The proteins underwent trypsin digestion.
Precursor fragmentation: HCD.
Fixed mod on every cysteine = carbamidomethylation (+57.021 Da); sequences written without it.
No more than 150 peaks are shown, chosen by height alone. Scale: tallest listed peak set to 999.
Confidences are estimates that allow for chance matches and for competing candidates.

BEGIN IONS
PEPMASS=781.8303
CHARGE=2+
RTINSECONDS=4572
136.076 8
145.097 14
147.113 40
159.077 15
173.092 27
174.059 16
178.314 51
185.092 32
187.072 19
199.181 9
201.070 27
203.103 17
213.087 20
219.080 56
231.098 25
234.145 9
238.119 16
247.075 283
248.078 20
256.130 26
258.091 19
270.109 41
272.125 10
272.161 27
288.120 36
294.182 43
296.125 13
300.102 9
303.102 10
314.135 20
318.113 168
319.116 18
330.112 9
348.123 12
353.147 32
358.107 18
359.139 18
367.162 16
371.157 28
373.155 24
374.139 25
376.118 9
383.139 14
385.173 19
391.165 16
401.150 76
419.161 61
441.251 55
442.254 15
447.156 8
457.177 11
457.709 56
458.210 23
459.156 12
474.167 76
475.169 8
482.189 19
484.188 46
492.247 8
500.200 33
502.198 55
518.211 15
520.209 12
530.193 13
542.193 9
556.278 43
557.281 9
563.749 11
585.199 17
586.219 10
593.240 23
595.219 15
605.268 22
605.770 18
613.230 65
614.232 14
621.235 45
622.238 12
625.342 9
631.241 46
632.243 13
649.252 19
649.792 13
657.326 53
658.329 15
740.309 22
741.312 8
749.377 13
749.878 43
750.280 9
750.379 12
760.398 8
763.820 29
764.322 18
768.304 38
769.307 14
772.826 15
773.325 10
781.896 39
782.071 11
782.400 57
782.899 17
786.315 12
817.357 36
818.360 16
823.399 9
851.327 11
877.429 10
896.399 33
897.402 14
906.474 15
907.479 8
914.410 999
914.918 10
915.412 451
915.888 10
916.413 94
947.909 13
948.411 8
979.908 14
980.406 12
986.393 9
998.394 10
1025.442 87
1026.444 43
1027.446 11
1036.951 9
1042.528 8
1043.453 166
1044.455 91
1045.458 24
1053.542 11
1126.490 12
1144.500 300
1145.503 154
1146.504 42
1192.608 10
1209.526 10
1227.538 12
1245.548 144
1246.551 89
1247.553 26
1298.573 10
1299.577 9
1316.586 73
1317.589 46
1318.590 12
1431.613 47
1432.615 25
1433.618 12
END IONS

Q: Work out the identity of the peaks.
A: y1 +K = 147.113, y2 +F = 294.182, y3 +F = 441.251, y4 +D = 556.278, y5 +T = 657.326, y6 +C = 817.357, y7 +P = 914.410, y7++ = 457.709, y8 +E = 1043.453, y9 +T = 1144.500, y10 +T = 1245.548, y11 +A = 1316.586, y12 +D = 1431.613, b2 +MD = 247.075, b3 +A = 318.113, b4 +T = 419.161, b5 +T = 520.209, b6 +E = 649.252, y7-H2O = 896.399, y8-H2O = 1025.442, y9-H2O = 1126.490, y9-H2O++ = 563.749, y10-H2O = 1227.538, y11-H2O = 1298.573, y11-H2O++ = 649.792, b3-H2O = 300.102, b4-H2O = 401.150, b5-H2O = 502.198, b6-H2O = 631.241, a2 = 219.080, a4 = 391.165, prec-H2O++ = 772.826, internal AT-CO = 145.097, internal DA-CO = 159.077, internal AT = 173.092, internal TT-H2O = 185.092, internal DA = 187.072, internal TT = 203.103, internal TE-H2O = 213.087, internal TE = 231.098, internal PC = 258.091, internal DAT-H2O = 270.109, internal DAT = 288.120, internal PCT = 359.139, internal PCTD = 474.167, internal PCTDF = 621.235, internal PCTDFF = 768.304, b2 isotope = 248.078, b3 isotope = 319.116, y3 isotope = 442.254, y7++ isotope = 458.210, internal PCTD isotope = 475.169, y4 isotope = 557.281, internal PCTDF isotope = 622.238, b6-H2O isotope = 632.243, y5 isotope = 658.329, internal PCTDFF isotope = 769.307, prec-H2O++ isotope = 773.325, y6 isotope = 818.360, y7-H2O isotope = 897.402, y7 isotope = 915.412, y7 2nd isotope = 916.413, y8-H2O isotope = 1026.444, y8-H2O 2nd isotope = 1027.446, y8 isotope = 1044.455, y8 2nd isotope = 1045.458, y9 isotope = 1145.503, y9 2nd isotope = 1146.504, y10 isotope = 1246.551, y10 2nd isotope = 1247.553, y11-H2O isotope = 1299.577, y11 isotope = 1317.589, y11 2nd isotope = 1318.590, y12 isotope = 1432.615, y12 2nd isotope = 1433.618

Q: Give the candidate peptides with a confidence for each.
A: MDATTEPCTDFFK (very high, 99%)

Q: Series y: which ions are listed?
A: y1, y2, y3, y4, y5, y6, y7, y8, y9, y10, y11 and y12.

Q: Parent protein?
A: Neprilysin (MME, P08473), residues 73 to 85.

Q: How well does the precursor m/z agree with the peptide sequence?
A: Calc. m/z 781.8287, error +2.0 ppm.